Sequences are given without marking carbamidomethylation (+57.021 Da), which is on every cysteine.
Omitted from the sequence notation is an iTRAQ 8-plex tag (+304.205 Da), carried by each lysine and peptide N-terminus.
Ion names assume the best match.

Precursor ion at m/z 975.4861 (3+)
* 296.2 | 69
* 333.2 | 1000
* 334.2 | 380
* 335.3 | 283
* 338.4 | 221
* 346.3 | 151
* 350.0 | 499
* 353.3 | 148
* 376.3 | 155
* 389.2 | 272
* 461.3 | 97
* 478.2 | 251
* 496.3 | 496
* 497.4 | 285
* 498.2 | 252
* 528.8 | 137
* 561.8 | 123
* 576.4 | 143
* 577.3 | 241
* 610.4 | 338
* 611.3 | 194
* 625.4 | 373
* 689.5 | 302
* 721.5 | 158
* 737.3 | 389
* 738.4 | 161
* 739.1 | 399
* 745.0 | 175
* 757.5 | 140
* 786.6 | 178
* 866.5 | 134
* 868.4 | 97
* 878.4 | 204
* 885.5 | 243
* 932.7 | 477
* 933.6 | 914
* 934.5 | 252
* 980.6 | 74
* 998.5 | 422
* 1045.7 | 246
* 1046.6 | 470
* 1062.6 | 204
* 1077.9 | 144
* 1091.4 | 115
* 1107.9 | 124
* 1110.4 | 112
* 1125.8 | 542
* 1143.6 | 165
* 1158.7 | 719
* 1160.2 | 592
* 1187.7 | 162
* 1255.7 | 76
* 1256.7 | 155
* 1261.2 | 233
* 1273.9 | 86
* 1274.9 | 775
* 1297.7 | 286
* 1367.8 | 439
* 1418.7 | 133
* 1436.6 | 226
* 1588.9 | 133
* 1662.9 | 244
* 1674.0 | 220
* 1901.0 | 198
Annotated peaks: y5-H2O^2 at 296.2; y3 at 333.2; b2 at 461.3; y4-H2O at 478.2; y4 at 496.3; b3 at 576.4; b4 at 689.5; y6 at 737.3; y6 isotope at 738.4; y7-H2O at 866.5; b6 at 932.7; y8-NH3 at 980.6; b7 at 1045.7; b8 or b17^2 at 1158.7; b9-H2O at 1255.7; b9-NH3 at 1256.7
Putative IDs:
1. GVDLDQLLDM[+15.9949]SYEQLM[+15.9949]QLYSAR [0.99]
Elemental formula: C119[13C]7H202N31[15N]O43S2
Theoretical neutral mass: 2923.4250 Da
Error: +3.9 ppm
Explained intensity: 27%
Cleavages seen: 8 of 21
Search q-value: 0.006
Residues the ladder does not order: G1-V2, D5-Q6, L8-M16, Q17-L18, S20-R22

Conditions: The sample under study is from Rattus rattus. Sample details: material: INS-1E insulinoma cells; strain: INS-1E. Enzyme: trypsin. Acquisition details: instrument LTQ Orbitrap Velos, fragmentation CID. MS2 resolution: low (0.5 m/z tolerance).